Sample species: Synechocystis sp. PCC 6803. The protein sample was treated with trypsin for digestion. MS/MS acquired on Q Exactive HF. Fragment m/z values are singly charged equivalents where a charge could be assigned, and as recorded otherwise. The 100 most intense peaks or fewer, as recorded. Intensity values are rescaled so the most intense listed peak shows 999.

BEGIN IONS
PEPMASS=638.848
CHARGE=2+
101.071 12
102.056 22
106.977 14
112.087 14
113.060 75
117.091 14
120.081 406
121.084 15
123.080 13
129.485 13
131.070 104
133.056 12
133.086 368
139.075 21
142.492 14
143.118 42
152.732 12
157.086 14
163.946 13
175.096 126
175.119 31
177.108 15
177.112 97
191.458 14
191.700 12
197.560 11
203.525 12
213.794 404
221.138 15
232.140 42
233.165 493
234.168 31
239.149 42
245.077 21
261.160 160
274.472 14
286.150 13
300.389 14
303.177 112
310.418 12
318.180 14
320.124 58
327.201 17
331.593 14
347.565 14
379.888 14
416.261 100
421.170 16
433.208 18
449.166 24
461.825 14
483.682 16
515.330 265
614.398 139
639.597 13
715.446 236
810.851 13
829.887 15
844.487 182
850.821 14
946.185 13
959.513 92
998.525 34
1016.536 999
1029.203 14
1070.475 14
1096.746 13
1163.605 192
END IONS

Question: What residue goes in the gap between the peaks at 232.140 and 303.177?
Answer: The interval measures 71.037 and matches alanine (A), residue mass 71.037.

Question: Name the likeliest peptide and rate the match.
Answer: {"IFGDETVVIAGR": 0.99}

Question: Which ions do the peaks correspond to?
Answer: 102.056 imm. E; 112.087 imm. R-NH3; 120.081 imm. F; 121.084 imm. F+i; 175.119 y1; 232.140 y2; 233.165 a2; 234.168 a2+i; 245.077 int DE; 261.160 b2; 286.150 y3-NH3; 303.177 y3; 318.180 b3; 320.124 int FGD; 416.261 y4; 433.208 b4; 449.166 int FGDE; 515.330 y5; 614.398 y6; 715.446 y7; 844.487 y8; 959.513 y9; 998.525 y10-H2O; 1016.536 y10; 1163.605 y11

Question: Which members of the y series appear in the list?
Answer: y1, y2, y3, y4, y5, y6, y7, y8, y9, y10 and y11.

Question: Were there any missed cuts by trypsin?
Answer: There are none.